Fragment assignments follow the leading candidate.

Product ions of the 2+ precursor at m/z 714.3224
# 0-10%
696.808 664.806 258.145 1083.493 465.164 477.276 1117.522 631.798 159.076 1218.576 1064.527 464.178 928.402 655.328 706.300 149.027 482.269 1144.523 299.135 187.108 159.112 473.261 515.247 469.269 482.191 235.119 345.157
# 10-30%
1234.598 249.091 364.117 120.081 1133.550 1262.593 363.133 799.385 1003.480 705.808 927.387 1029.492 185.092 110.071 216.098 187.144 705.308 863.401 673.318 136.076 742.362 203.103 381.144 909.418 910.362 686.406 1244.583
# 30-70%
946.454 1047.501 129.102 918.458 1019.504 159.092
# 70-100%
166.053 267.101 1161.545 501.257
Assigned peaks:
166.053	y1+ +M[+15.9949]
267.101	y2+ +T
381.144	y3+ +N
482.191	y4+ +T
927.387	y9+
1083.493	y10+ +R
159.076	b2+ +TG
345.157	b3+ +W
501.257	b4+ +R
655.328	b6+ +PG
742.362	b7+ +S
799.385	b8+ +G
946.454	b9+ +F
1047.501	b10+ +T
1161.545	b11+ +N
1262.593	b12+ +T
631.798	b12++
203.103	y2-CH4SO+
249.091	y2-H2O+
363.133	y3-H2O+
364.117	y3-NH3+
464.178	y4-H2O+
465.164	y4-NH3+
910.362	y9-NH3+
1029.492	b10-H2O+
515.247	b10-H2O++
1144.523	b11-NH3+
1244.583	b12-H2O+
473.261	a4+
918.458	a9+
1019.504	a10+
1133.550	a11+
1234.598	a12+
705.808	prec-NH3++
216.098	internal TN
299.135	internal PGSG
120.081	Imm-F
159.092	Imm-W
Candidates:
* TGWRPGSGFTNTM[+15.9949] [0.99]
Mods: oxidation on M13
Elemental formula: C61H90N18O20S
Theoretical neutral mass: 1426.6299 Da
Precursor mass error: +0.2 ppm
Bonds covered: 10 of 12
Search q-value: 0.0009
Organism: Homo sapiens

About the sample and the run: The study covers Escherichia coli and Homo sapiens. Keep in mind that nobody digested this sample with a protease before measuring it. Spectra from Orbitrap Exploris 480, fragmentation method HCD.